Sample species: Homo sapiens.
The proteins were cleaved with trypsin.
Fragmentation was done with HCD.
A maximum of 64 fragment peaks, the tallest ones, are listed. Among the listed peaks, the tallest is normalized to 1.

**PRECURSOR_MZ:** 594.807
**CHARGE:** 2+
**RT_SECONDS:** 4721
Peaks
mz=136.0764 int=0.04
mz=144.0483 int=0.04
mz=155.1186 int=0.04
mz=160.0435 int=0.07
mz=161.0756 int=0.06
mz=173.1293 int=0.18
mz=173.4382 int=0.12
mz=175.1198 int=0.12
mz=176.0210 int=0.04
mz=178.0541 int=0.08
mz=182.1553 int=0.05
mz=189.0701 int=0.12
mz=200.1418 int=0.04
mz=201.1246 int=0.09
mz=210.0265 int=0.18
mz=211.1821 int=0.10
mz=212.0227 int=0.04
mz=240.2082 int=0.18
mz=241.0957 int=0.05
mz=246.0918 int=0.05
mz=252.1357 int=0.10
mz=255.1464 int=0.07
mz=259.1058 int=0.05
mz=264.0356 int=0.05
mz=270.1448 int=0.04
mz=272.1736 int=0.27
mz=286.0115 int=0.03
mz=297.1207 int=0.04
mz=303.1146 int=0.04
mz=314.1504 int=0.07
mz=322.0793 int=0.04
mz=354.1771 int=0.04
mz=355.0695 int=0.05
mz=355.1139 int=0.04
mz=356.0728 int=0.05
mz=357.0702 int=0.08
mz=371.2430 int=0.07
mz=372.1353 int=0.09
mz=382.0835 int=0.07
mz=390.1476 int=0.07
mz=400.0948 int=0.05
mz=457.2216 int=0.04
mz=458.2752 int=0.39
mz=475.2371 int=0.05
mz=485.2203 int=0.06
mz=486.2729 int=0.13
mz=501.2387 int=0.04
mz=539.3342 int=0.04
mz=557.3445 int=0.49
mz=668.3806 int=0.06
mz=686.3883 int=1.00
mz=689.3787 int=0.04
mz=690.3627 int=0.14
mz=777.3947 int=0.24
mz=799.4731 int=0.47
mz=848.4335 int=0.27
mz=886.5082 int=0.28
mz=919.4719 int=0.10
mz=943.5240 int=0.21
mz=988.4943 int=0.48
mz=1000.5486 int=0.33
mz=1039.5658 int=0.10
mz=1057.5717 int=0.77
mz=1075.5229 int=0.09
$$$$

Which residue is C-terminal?
R, that is, arginine.

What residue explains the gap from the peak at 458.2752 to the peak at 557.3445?
Observed difference: 99.0693. Matching residue: valine (V). Residue mass: 99.0684.

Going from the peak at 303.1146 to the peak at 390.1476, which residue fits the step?
The step is 87.0330; serine (S) has residue mass 87.0320 and matches it.

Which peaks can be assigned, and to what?
175.1198 y1 +R
272.1736 y2 +P
371.2430 y3 +V
458.2752 y4 +S
557.3445 y5 +V
686.3883 y6 +E
799.4731 y7 +I
886.5082 y8 +S
943.5240 y9 +G
1000.5486 y10 +G
1057.5717 y11 +G
189.0701 b2 +MG
246.0918 b3 +G
303.1146 b4 +G
390.1476 b5 +S
255.1464 y2-NH3
539.3342 y5-H2O
668.3806 y6-H2O
1039.5658 y11-H2O
372.1353 b5-H2O
485.2203 b6-H2O
161.0756 a2
173.1293 internal SI-CO
201.1246 internal SI
259.1058 internal GGGS

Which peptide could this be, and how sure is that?
MGGGSIEVSVPR
Match probability: 99%

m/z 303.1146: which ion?
It is b4 at m/z 303.1146: the first 4 residues (MGGG), charge 1+.

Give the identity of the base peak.
Identity of m/z 686.3883: y6 - the last 6 residues (EVSVPR), charge 1+.

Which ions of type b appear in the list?
b2, b3, b4 and b5.